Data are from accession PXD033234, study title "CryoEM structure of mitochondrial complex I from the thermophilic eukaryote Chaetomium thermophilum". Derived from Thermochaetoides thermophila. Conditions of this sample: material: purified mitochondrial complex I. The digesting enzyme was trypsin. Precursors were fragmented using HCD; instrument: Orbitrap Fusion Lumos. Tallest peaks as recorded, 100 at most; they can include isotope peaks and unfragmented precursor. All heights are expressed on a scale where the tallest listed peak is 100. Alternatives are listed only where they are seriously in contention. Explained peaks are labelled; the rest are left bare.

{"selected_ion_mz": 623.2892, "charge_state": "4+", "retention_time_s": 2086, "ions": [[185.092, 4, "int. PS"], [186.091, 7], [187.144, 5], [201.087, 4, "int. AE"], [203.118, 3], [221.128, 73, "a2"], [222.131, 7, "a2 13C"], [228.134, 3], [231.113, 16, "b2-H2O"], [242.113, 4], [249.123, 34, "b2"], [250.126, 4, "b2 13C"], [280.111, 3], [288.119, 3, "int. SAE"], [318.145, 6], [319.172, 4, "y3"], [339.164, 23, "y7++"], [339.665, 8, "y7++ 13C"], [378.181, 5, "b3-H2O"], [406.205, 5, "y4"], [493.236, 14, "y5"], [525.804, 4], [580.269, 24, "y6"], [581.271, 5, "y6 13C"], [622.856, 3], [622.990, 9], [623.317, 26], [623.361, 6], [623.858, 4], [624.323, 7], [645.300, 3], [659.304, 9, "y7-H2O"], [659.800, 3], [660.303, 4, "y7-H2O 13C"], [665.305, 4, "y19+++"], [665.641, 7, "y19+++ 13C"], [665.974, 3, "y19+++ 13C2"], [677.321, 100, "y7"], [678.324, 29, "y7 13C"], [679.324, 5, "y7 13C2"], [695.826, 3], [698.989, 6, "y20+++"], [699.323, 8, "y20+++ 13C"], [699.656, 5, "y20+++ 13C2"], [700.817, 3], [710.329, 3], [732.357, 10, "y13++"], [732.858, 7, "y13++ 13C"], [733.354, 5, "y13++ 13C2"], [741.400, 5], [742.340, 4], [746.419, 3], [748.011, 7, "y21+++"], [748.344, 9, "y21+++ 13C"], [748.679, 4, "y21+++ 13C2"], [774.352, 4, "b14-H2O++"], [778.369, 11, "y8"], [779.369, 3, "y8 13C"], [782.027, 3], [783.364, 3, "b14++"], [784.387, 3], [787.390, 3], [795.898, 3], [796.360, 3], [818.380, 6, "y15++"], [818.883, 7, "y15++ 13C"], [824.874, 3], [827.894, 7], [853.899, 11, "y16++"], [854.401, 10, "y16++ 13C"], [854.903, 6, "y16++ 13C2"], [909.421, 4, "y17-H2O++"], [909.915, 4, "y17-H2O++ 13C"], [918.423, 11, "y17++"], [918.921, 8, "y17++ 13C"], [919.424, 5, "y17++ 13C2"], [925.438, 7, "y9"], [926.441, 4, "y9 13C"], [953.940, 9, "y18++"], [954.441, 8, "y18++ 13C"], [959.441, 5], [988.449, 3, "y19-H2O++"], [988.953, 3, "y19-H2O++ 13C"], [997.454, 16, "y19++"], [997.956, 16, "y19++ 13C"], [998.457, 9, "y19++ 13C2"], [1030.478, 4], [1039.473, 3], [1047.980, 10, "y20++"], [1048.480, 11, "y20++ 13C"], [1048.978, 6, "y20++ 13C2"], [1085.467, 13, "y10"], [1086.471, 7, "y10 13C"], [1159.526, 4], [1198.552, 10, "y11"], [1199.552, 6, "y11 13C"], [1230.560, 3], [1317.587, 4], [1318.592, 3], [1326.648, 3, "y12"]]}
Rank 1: FTFTSAEAGDHKIC[Carbamidomethyl]FTPSSSSGR
Match probability: 99%
Modifications: carbamidomethylation on C14
Molecular formula: C107H160N30O37S
Precursor error: -0.2 ppm
Bonds covered: 18 of 22
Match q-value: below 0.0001
Source protein: GOLD domain-containing protein (CTHT_0045130, G0S9A5)
Location: 88-110
Taxon: Chaetomium thermophilum
Order not fixed by the main ion series: F1-T2, G9-D10, S21-R23